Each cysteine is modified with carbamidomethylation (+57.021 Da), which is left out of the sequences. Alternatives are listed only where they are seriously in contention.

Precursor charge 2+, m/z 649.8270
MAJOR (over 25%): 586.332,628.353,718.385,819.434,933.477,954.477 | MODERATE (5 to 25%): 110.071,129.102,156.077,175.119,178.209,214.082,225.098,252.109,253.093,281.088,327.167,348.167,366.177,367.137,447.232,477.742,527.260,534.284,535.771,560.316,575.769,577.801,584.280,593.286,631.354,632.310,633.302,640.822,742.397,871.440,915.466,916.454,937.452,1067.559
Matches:
1. IN(+0.98)HNTSAINASR (0.99)
Modified residues: deamidation on N2; Error: +1.5 ppm; Explained intensity: 59%; Backbone bonds with an ion: 9 of 11; Stretches of unproven order: N9-S11
Ions assigned: 175.119: y1+ +R; 447.232: y4+ +NAS; 560.316: y5+ +I; 631.354: y6+ +A; 718.385: y7+ +S; 819.434: y8+ +T; 933.477: y9+ +N; 535.771: y10++ +H; 593.286: y11++ +N(+0.98); 366.177: b3+ +IN(+0.98)H; 915.466: y9-H2O+; 916.454: y9-NH3+; 527.260: y10-NH3++; 584.280: y11-H2O++; 348.167: b3-H2O+; 640.822: parent-H2O++; 225.098: internal N(+0.98)H-CO; 252.109: internal HN; 253.093: internal N(+0.98)H; 367.137: internal N(+0.98)HN; 110.071: immonium H

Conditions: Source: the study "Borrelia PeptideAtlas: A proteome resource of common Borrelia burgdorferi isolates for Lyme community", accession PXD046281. The material is from Borreliella burgdorferi. Sample details: run type: fraction series; strain: B31-5A4; extract: total proteome, high pH reversed-phase fractionation; fraction: fraction 11.